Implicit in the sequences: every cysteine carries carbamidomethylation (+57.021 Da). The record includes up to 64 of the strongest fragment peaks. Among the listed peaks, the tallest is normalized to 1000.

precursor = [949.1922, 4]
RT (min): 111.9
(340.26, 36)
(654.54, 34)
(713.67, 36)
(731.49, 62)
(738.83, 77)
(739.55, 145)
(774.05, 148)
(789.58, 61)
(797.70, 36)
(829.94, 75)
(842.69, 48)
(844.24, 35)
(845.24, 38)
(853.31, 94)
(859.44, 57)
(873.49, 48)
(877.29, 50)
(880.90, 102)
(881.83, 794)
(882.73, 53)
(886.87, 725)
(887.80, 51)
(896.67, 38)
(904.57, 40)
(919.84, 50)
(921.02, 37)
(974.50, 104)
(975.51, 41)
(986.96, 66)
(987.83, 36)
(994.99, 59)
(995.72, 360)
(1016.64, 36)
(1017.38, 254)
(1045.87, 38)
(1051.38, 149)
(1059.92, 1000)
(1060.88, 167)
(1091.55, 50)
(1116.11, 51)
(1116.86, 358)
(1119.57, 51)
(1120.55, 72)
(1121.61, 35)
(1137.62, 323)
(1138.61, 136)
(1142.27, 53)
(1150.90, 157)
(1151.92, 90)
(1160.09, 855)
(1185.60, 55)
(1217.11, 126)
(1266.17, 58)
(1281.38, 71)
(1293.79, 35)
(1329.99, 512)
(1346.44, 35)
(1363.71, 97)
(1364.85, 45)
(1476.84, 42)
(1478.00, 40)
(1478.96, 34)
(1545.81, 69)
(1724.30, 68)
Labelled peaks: y6 at 739.55 | y14++ at 853.31 | y15++ at 881.83 | y17++ at 994.99 | y18++ at 1059.92 | y19++ at 1116.11 | y23+++ at 886.87 | b7 at 859.44 | b8 at 974.50 | b9 at 1137.62 | b11 at 1363.71 | b12 at 1476.84 | b17++ at 1017.38 | b9-H2O at 1119.57 | b9-NH3 at 1120.55 | b13-H2O at 1545.81 | y23-H2O+++ or y23-NH3+++ at 880.90 | b9-NH3 iso1 at 1121.61 | b9 iso1 at 1138.61 | b11 iso1 at 1364.85
Assignment: QIECQAEDYPEISIEQVGQVVQCDVHYGLVCK
Confidence: 90%
Mass error: -1.0 ppm
Cleavages seen: 11 of 31
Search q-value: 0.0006
Protein's organism: Gallus gallus
Precursor neutral mass: 3792.740 Da
Order taken from the database: Q1-E7, P10-E11, Q16-V17, Q19-H26, Y27-K32

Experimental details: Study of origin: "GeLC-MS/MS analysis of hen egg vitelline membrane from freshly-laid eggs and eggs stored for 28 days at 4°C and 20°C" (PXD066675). Sampled organism(s): Gallus gallus. The sample: strain: Lohmann Tradition laying hens; material: egg vitelline membrane; time: 28 days storage; treatment: storage at 4 °C. Cleaved with trypsin. The experiment used LTQ Orbitrap Velos as its mass spectrometer. Fragments were measured at unit resolution, so match them within 0.5 m/z.